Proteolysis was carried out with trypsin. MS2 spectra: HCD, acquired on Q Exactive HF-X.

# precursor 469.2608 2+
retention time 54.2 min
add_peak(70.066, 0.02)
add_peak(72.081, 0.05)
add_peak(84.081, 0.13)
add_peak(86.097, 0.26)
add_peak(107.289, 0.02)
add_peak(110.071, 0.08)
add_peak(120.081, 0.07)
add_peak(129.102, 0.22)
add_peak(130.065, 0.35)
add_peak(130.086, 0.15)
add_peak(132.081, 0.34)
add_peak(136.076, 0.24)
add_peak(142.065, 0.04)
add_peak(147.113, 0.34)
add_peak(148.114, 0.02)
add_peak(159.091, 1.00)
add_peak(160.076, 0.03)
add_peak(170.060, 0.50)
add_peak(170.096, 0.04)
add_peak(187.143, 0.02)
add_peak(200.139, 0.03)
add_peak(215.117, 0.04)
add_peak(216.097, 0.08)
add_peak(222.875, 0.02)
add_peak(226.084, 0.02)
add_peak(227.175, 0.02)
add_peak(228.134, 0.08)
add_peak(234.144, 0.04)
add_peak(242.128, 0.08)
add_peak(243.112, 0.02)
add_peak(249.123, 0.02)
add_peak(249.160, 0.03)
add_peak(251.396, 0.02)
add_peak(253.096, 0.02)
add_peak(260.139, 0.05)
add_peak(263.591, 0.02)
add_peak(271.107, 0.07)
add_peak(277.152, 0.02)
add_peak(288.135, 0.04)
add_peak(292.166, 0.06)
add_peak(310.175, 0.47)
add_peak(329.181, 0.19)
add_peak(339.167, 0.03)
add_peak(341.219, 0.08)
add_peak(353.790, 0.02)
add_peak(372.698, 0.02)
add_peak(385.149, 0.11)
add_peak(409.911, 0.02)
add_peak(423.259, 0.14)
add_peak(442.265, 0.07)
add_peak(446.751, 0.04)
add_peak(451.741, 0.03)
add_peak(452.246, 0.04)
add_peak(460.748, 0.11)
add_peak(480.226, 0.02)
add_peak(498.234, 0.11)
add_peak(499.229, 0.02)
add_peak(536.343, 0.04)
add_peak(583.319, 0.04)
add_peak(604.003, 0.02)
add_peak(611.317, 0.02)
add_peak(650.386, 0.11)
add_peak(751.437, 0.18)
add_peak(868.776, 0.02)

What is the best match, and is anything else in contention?
WTNLLYK 99%

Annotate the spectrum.
m/z 147.113: y_1
m/z 310.175: y_2
m/z 423.259: y_3
m/z 536.343: y_4
m/z 650.386: y_5
m/z 751.437: y_6
m/z 288.135: b_2
m/z 129.102: y_1-18
m/z 130.086: y_1-17
m/z 292.166: y_2-18
m/z 385.149: b_3-17
m/z 498.234: b_4-17
m/z 611.317: b_5-17
m/z 260.139: a_2
m/z 460.748: precursor-17(2+)
m/z 200.139: internal-NL-28
m/z 216.097: internal-TN
m/z 227.175: internal-LL
m/z 228.134: internal-NL
m/z 249.160: internal-LY-28
m/z 277.152: internal-LY
m/z 329.181: internal-TNL
m/z 341.219: internal-NLL
m/z 442.265: internal-TNLL
m/z 84.081: immonium K-17
m/z 86.097: immonium L/I
m/z 136.076: immonium Y
m/z 159.091: immonium W
m/z 148.114: y_1+i

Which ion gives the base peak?
Ion: immonium W. m/z: 159.091. Corresponds to the immonium ion of tryptophan.

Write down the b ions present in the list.
b2.